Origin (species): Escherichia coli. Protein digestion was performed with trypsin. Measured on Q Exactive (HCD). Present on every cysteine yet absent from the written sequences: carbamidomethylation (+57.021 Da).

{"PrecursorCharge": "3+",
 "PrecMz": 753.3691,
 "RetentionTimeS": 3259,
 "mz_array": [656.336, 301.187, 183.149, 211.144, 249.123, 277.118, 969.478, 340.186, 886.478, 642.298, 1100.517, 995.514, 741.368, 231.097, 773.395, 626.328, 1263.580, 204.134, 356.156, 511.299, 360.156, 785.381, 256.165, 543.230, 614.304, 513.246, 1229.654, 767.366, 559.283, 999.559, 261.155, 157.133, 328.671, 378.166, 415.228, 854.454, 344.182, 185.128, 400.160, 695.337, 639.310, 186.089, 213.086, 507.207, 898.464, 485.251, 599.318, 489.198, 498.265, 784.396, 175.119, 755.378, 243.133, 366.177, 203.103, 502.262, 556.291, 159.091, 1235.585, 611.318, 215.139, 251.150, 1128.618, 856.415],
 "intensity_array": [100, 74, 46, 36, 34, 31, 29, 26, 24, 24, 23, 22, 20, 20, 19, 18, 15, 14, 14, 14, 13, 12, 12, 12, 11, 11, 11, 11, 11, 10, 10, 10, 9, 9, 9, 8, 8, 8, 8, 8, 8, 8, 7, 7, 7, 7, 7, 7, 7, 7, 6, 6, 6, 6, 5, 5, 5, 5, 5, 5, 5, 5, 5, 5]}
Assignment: unassigned